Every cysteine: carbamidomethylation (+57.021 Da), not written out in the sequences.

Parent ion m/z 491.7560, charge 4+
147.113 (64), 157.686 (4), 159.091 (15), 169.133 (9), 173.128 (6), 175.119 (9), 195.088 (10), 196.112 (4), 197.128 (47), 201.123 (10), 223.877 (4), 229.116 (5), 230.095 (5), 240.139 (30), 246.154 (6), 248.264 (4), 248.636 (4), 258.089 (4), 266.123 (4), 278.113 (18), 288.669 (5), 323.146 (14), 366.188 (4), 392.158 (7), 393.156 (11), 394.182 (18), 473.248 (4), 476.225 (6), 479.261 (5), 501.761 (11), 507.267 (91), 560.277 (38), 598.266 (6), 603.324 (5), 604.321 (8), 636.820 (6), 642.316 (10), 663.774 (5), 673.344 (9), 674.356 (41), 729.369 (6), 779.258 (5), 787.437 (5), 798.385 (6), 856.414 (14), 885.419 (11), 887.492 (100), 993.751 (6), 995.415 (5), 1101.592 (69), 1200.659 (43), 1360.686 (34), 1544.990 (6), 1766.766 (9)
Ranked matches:
1. AGGHALPCVVDVRDEAAVK	99%
Mods: only the fixed ones
Molecular formula: C83H138N26O27S
Monoisotopic mass: 1962.9945 Da
Error: +0.2 ppm
Matched intensity: 55%
Bond coverage: 9 of 18
Protein match: Hydroxysteroid dehydrogenase-like protein 2 (dhs-18, Q18639)
Protein positions: 67-85
Organism: Caenorhabditis elegans
Observed mass: 1962.995 Da
Residues the ladder does not order: A1-H4, V12-V18
Fragment assignments: 147.11 y1; 887.49 y8; 501.76 y9^2; 1101.59 y10; 1200.66 y11; 1360.69 y12; 729.37 y13^2; 323.15 b4; 394.18 b5; 507.27 b6; 604.32 b7; 366.19 a5; 195.09 GH internal; 230.10 PC-CO internal; 258.09 PC internal; 266.12 GHA internal

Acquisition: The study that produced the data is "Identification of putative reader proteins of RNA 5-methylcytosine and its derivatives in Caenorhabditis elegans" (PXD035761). Taxon: Caenorhabditis elegans. Proteolysis was carried out with trypsin. Which instrument? Q Exactive. The software merged each recognised isotope cluster into one peak at charge 1.